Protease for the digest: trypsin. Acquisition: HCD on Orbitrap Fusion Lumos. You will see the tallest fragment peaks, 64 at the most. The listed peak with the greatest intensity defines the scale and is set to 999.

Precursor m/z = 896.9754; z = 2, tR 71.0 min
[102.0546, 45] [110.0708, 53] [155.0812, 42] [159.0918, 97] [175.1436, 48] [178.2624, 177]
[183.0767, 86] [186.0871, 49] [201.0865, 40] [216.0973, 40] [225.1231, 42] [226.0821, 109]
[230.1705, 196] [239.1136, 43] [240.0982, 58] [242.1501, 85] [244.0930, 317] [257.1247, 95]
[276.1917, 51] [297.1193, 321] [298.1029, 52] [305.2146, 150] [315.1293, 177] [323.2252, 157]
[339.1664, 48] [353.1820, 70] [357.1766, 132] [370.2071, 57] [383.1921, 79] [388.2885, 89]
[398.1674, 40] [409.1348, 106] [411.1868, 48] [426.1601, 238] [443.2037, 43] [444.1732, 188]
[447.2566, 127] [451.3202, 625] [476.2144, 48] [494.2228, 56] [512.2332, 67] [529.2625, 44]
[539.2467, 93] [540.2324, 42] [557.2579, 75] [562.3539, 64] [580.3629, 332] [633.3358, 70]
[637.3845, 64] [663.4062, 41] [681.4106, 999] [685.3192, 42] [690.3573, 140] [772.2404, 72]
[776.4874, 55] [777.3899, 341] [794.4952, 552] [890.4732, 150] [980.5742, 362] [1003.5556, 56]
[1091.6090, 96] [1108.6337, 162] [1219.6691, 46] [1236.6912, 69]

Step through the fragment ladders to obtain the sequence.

Since the precursor at m/z 896.9754 has charge 2+, its neutral mass is 1791.936 Da.

y fragments, read from the C-terminus, starting with one water and one proton (19.018):
y1 451.3202: +432.3024 = K(+304.21)
y2 580.3629: +129.0427 = E
y3 681.4106: +101.0477 = T
y4 794.4952: +113.0846 = L/I
y5 980.5742: +186.0790 = W
y6 1108.6337: +128.0595 = Q
y7 1236.6912: +128.0575 = Q
MH+ minus the last y ion: 556.25 = a gap, not read here

b ladder from the N-terminus, baseline proton = 1.007:
b2 201.0865: +200.0792 = perhaps A + E (order unknown)
b3 315.1293: +114.0428 = N
b4 444.1732: +129.0439 = E
b5 557.2579: +113.0847 = L/I
b6 685.3192: +128.0613 = Q

Sequence with mass gaps: [200.0792]NELQQWLTEK(+304.21). Any L could be I.

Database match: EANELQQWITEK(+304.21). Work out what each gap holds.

200.0792: EA, 200.080 by calculation
The peptide's calculated mass is 1791.933 Da.

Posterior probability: 99%
Fragment assignments:
102.05 a1
159.09 immonium W
183.08 b2-H2O
186.09 int(AN)
201.09 b2
216.10 int(NE-CO)
226.08 int(NE-H2O)
242.15 int(LQ)
244.09 int(NE)
257.12 int(QQ)
297.12 b3-H2O
298.10 b3-NH3
305.21 tag ion
315.13 b3
339.17 int(NEL-H2O)
357.18 int(NEL)
370.21 int(LQQ)
426.16 b4-H2O
443.20 int(QQW)
444.17 b4
451.32 y1
529.26 a5
539.25 b5-H2O
540.23 b5-NH3
557.26 b5
562.35 y2-H2O
580.36 y2
663.41 y3-H2O
681.41 y3
685.32 b6
776.49 y4-H2O
794.50 y4
980.57 y5
1091.61 y6-NH3
1108.63 y6
1219.67 y7-NH3
1236.69 y7